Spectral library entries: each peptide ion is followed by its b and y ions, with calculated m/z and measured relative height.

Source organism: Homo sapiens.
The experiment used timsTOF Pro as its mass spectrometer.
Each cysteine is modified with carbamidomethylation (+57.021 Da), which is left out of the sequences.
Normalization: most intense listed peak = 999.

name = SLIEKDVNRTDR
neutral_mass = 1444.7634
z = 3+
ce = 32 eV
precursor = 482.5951
m/z (Th) | Abundance | ion
331.17 | 625 | y5(2+)
380.71 | 709 | y6(2+)
391.19 | 379 | y3
438.22 | 596 | y7(2+)
502.27 | 532 | y8(2+)
547.29 | 463 | y4
566.79 | 404 | y9(2+)
623.33 | 999 | y10(2+)
679.87 | 344 | y11(2+)
760.41 | 325 | y6

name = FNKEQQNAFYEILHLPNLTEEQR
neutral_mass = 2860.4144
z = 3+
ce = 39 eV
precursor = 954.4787
m/z (Th) | Abundance | ion
303.18 | 671 | y2
432.22 | 247 | y3
519.26 | 349 | b4
647.31 | 295 | b5
662.31 | 542 | y5
675.36 | 360 | y11(2+)
756.86 | 489 | b12(2+)
775.37 | 285 | b6
881.93 | 274 | b14(2+)
889.42 | 166 | b7
938.47 | 381 | b15(2+)
986.49 | 811 | y8
987.00 | 118 | b16(2+)
1044.03 | 328 | y17(2+)
1099.57 | 188 | y9
1100.56 | 328 | b18(2+)
1108.06 | 703 | y18(2+)
1172.09 | 999 | y19(2+)
1236.61 | 478 | y20(2+)
1236.63 | 365 | y10
1270.59 | 306 | b10
1280.13 | 269 | b21(2+)
1344.16 | 542 | b22(2+)
1349.72 | 48 | y11
1399.63 | 48 | b11
1512.71 | 290 | b12

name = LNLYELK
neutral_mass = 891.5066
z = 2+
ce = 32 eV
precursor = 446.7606
m/z (Th) | Abundance | ion
260.20 | 999 | y2
341.22 | 546 | b3
389.24 | 616 | y3
552.30 | 662 | y4
665.39 | 593 | y5

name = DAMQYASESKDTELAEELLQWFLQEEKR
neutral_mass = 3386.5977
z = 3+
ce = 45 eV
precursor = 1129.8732
m/z (Th) | Abundance | ion
446.17 | 831 | b4
680.27 | 841 | b6
689.36 | 633 | y5
896.35 | 673 | b8
949.51 | 99 | y7
1135.59 | 445 | y8
1246.64 | 791 | y20(2+)
1350.13 | 999 | b23(2+)